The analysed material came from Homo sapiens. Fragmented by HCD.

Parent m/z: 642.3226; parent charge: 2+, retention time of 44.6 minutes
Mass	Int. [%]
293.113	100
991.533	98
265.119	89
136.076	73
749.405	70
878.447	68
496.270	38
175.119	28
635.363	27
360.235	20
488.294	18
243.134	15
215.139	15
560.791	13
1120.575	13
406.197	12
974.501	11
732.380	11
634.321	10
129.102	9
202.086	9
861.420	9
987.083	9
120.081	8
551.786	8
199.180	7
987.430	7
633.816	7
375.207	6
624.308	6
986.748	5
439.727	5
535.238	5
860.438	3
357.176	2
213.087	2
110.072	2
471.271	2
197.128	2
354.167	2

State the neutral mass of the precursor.
Take the m/z, subtract 1.00728, multiply what remains by 2, and you get 1282.631 Da.

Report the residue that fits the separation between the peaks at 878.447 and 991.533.
The gap equals 113.086 and corresponds to leucine or isoleucine (L/I), which has a residue mass of 113.084.

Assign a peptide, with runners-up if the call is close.
YELENFQGKR
Certainty: 99%

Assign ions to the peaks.
175.119 [y1], 360.235 [y3], 488.294 [y4], 635.363 [y5], 749.405 [y6], 375.207 [y6++], 878.447 [y7], 439.727 [y7++], 991.533 [y8], 496.270 [y8++], 1120.575 [y9], 560.791 [y9++], 293.113 [b2], 406.197 [b3], 535.238 [b4], 471.271 [y4-NH3], 732.380 [y6-NH3], 860.438 [y7-H2O], 861.420 [y7-NH3], 974.501 [y8-NH3], 551.786 [y9-H2O++], 265.119 [a2], 215.139 [internal EL-CO], 243.134 [internal EL], 357.176 [internal LEN], 120.081 [immonium F], 136.076 [immonium Y]

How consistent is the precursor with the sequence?
The calculated m/z comes out at 642.3226, for an error of 0.0 ppm.

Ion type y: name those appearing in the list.
y1, y3, y4, y5, y6, y7, y8 and y9.

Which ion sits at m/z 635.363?
The peak at m/z 635.363 belongs to y5, i.e. the last 5 residues (FQGKR), charge 1+.

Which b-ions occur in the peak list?
b2, b3 and b4.